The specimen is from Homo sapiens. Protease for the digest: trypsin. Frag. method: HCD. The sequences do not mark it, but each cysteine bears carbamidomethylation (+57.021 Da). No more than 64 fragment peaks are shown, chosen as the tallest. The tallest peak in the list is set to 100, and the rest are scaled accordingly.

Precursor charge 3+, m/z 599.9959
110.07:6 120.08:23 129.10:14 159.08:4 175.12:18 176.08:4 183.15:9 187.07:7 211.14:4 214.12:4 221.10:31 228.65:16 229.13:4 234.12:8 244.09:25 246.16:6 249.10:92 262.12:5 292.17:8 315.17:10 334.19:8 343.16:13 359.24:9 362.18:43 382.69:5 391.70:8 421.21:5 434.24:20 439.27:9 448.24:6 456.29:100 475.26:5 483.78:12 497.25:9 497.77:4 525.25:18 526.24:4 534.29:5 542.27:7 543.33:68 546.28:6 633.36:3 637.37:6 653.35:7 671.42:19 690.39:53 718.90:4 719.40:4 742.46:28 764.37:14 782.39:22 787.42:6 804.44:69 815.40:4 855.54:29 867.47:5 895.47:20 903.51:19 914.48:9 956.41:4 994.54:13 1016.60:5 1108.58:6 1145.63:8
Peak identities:
110.07 → imm. H
120.08 → imm. F
175.12 → y_1
183.15 → internal PI-CO
211.14 → internal PI
214.12 → internal VN
221.10 → a_2
228.65 → y_4++
229.13 → y_2-NH3
234.12 → internal NF-CO
246.16 → y_2
249.10 → b_2
262.12 → internal NF
292.17 → internal YK
334.19 → a_3
359.24 → y_3
362.18 → b_3
382.69 → b_6-H2O++
391.70 → b_6++
421.21 → internal YKE
448.24 → b_7++
456.29 → y_4
497.25 → a_4
497.77 → b_8++
525.25 → b_4
534.29 → internal IYKE
543.33 → y_5
546.28 → b_9-NH3++
637.37 → y_11++
653.35 → b_5
690.39 → y_6
718.90 → y_12++
719.40 → y_12++ isotope
764.37 → b_6-H2O
782.39 → b_6
787.42 → y_7-NH3
804.44 → y_7
867.47 → a_7
895.47 → b_7
903.51 → y_8
994.54 → b_8
1016.60 → y_9
1108.58 → b_9
1145.63 → y_10
Candidate: (-17.03)-QHIYKEIVNFSPIAR [0.99]
Modified residues: cyclisation to pyroglutamate on the N-terminus
Elemental formula: C84H128N22O22
Monoisotopic mass: 1796.9574 Da
Error: +4.7 ppm
Backbone bonds with an ion: 13 of 14
Source protein: Mitogen-activated protein kinase 13 (MAPK13, O15264)
Organism: Homo sapiens
Neutral mass: 1796.966 Da